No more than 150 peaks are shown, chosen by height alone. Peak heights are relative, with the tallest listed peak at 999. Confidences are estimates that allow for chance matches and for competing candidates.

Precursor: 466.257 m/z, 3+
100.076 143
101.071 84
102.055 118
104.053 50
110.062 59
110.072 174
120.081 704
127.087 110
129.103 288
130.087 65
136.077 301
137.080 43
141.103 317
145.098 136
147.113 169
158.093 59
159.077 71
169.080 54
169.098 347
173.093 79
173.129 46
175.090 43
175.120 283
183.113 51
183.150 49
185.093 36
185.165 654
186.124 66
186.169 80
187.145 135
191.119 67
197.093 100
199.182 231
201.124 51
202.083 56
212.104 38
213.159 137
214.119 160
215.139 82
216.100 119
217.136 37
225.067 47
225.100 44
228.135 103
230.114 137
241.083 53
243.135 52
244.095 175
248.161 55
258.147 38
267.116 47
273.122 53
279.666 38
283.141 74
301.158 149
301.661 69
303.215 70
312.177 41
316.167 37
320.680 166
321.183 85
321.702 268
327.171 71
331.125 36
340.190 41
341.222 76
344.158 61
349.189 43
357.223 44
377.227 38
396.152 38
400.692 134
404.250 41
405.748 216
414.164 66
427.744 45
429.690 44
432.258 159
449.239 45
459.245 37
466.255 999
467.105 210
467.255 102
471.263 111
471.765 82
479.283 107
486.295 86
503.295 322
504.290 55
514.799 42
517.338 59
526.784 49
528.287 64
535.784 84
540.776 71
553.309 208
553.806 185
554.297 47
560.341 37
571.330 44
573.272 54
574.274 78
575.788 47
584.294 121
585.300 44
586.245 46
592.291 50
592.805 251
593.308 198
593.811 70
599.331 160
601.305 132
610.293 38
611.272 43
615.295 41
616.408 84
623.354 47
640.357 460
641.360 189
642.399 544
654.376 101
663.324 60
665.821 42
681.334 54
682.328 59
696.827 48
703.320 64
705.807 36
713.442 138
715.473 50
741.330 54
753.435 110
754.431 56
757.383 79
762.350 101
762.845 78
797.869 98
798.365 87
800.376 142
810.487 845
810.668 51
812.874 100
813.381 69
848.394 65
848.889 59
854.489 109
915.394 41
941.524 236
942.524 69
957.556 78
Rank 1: LVNESTIHASLGR - secure
Mods: none
Chemical formula: C59H101N19O20
Backbone bonds with an ion: 9 of 12
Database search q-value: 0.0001
From protein: Membrane-anchored lipid-binding protein LAM4 (LAM4, P38800)
Stretches of unproven order: L1-V2, S10-G12
Peak assignments: 102.055 = E immonium | 110.072 = H immonium | 158.093 = y1-NH3 | 175.120 = y1 | 185.165 = a2 | 186.169 = a2 M+1 | 213.159 = b2 | 258.147 = internal-SLG | 320.680 = y6++ | 321.183 = y6++ M+1 | 331.125 = internal-NES | 377.227 = y7++ | 427.744 = y8++ | 432.258 = y4 | 466.255 = parent+++ | 471.263 = y9++ | 471.765 = y9++ M+1 | 503.295 = y5 | 526.784 = y10-H2O++ | 535.784 = y10++ | 584.294 = y11-NH3++ | 592.805 = y11++ | 593.308 = y11++ M+1 | 593.811 = y11++ M+2 | 640.357 = y6 | 641.360 = y6 M+1 | 753.435 = y7 | 854.489 = y8 | 941.524 = y9 | 942.524 = y9 M+1

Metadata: Sample species: Saccharomyces cerevisiae. Experimental condition: material: mitochondria; method: Orbitrap Exploris 480, DDA positive mode. The protein sample was treated with trypsin for digestion.